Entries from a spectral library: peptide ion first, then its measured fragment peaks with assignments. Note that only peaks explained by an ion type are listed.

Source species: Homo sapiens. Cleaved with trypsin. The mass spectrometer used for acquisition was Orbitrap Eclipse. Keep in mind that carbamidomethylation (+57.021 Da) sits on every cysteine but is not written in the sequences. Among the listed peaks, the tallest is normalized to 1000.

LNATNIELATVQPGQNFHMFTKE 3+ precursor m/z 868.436
productMz = 200.139 y = 72 label = a2, productMz = 211.108 y = 101 label = b2-NH3, productMz = 228.134 y = 530 label = b2, productMz = 276.155 y = 74 label = y2,
productMz = 287.135 y = 46 label = internal NAT, productMz = 299.171 y = 213 label = b3, productMz = 329.182 y = 64 label = internal TNI, productMz = 377.203 y = 71 label = y3,
productMz = 382.209 y = 68 label = b4-H2O, productMz = 400.219 y = 136 label = b4, productMz = 496.252 y = 54 label = b5-H2O, productMz = 497.236 y = 114 label = b5-NH3,
productMz = 514.262 y = 116 label = b5, productMz = 524.272 y = 94 label = y4, productMz = 610.320 y = 147 label = b6-NH3, productMz = 627.346 y = 146 label = b6,
productMz = 655.312 y = 74 label = y5, productMz = 668.311 y = 419 label = y11^2, productMz = 723.335 y = 90 label = y12-H2O^2, productMz = 723.830 y = 152 label = y12-NH3^2,
productMz = 732.341 y = 93 label = y12^2, productMz = 739.362 y = 71 label = b7-NH3, productMz = 756.389 y = 83 label = b7, productMz = 781.874 y = 60 label = y13^2,
productMz = 792.372 y = 73 label = y6, productMz = 832.399 y = 173 label = y14^2, productMz = 852.447 y = 48 label = b8-NH3, productMz = 862.432 y = 148 label = precursor-H2O^3,
productMz = 862.765 y = 400 label = precursor-NH3^3, productMz = 924.459 y = 196 label = y16^2, productMz = 940.510 y = 62 label = b9, productMz = 979.975 y = 66 label = y17-H2O^2,
productMz = 980.475 y = 89 label = y17-NH3^2, productMz = 988.980 y = 484 label = y17^2, productMz = 1023.547 y = 82 label = b10-H2O, productMz = 1045.522 y = 199 label = y18^2,
productMz = 1053.482 y = 63 label = y8, productMz = 1102.544 y = 221 label = y19^2, productMz = 1122.615 y = 57 label = b11-H2O, productMz = 1153.068 y = 228 label = y20^2,
productMz = 1153.569 y = 357 label = y20^2+i, productMz = 1180.079 y = 46 label = y21-NH3^2, productMz = 1188.582 y = 344 label = y21^2, productMz = 1238.563 y = 62 label = y10,
productMz = 1245.608 y = 72 label = y22^2, productMz = 1335.615 y = 1000 label = y11, productMz = 1446.649 y = 174 label = y12-NH3, productMz = 1463.673 y = 138 label = y12,
productMz = 1562.741 y = 67 label = y13, productMz = 1663.788 y = 74 label = y14, productMz = 1734.826 y = 44 label = y15
How sure: 99%